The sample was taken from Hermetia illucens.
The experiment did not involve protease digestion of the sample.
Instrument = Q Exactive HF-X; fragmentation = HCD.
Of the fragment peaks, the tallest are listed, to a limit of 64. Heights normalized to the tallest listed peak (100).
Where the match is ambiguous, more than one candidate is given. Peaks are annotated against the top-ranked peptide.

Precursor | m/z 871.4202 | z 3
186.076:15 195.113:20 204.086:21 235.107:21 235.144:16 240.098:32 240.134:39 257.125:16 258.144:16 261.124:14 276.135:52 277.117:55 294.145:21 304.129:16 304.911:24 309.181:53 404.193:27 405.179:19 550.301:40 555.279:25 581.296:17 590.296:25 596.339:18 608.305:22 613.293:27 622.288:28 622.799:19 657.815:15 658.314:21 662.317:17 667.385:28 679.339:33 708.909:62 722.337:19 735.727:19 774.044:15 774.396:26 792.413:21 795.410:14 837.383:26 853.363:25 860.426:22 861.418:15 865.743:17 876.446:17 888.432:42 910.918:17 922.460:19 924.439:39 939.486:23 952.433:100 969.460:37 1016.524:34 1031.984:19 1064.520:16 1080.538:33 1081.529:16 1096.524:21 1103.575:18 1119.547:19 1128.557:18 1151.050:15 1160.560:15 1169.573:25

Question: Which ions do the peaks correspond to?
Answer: 294.145 (y2), 550.301 (y4), 679.339 (y5), 792.413 (y6), 939.486 (y7), 1169.573 (y9), 853.363 (b7), 952.433 (b8), 1080.538 (b9), 622.288 (b10 2+), 657.815 (b11 2+), 722.337 (b12 2+), 837.383 (b14 2+), 910.918 (b15 2+), 1031.984 (b17 2+), 276.135 (y2-H2O), 277.117 (y2-NH3), 404.193 (y3-H2O), 405.179 (y3-NH3), 662.317 (y5-NH3), 922.460 (y7-NH3), 304.129 (b3-H2O), 888.432 (b8-CH4SO), 1016.524 (b9-CH4SO), 613.293 (b10-H2O 2+), 1151.050 (b19-H2O 2+), 924.439 (a8), 865.743 (precursor-NH3 3+), 658.314 (b11 2+ isotope)

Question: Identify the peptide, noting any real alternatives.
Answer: ASYM(+15.99)NRNVKYAETEFLEKQQF
Match confidence: high
Runners-up: nothing close

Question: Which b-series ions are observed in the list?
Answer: b7, b8, b9, b10, b11, b12, b14, b15 and b17.

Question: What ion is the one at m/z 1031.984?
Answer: That's b17 2+ at m/z 1031.984, in other words the first 17 residues (ASYMNRNVKYAETEFLE), charge 2+.